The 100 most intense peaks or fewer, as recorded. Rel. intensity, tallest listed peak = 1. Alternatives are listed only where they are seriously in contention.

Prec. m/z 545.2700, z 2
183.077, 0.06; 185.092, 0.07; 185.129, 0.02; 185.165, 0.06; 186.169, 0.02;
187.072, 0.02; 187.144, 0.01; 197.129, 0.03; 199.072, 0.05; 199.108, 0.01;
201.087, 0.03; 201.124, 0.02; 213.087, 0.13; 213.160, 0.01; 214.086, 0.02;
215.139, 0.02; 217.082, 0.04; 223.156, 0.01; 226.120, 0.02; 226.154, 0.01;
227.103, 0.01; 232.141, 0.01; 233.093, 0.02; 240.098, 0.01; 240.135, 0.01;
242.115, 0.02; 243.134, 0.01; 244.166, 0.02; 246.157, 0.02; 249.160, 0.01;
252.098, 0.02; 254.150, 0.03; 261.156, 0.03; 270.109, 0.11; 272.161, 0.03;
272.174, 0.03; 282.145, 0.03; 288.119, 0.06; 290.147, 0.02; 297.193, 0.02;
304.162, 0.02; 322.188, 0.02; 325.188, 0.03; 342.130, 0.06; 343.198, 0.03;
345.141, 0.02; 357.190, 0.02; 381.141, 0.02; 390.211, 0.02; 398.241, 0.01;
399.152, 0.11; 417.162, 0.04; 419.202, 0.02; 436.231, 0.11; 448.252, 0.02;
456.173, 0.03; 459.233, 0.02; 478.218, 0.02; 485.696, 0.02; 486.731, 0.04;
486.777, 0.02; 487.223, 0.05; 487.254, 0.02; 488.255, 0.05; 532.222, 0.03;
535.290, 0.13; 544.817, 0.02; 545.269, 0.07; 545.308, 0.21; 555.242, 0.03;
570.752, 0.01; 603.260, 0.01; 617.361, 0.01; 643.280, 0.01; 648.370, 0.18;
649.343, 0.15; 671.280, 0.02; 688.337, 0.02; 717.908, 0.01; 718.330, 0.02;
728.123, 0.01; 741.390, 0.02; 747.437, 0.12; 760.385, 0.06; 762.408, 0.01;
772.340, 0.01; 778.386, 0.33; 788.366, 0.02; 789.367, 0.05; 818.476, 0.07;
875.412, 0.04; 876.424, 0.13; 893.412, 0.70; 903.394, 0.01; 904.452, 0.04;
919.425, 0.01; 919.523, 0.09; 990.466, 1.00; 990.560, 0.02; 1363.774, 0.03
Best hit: VPDENVNFR [0.99]
PTMs: none; Elemental formula: C47H72N14O16; Cleavages seen: 7 of 8; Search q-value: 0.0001; From protein: Adenylate cyclase (CYR1, P08678); Location: 1337-1345; Protein's organism: Saccharomyces cerevisiae; Measured neutral mass: 1088.525 Da
Fragment assignments:
185.092  int. PD-CO
197.129  b2
213.087  int. PD
322.188  y2
342.130  int. PDE
419.202  y3-NH3
436.231  y3
456.173  int. PDEN
486.731  y8-H2O++
487.223  y8-NH3++
545.269  precursor++
555.242  b5
649.343  y5
778.386  y6
893.412  y7
990.466  y8

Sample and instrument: The biological material was derived from Saccharomyces cerevisiae. Conditions of this sample: material: affinity pull-down eluate. Proteins were proteolysed with trypsin. MS instrument: Orbitrap Fusion Lumos. These are deconvoluted peaks, so an ion of higher charge, the precursor included, can appear at its 1+ m/z.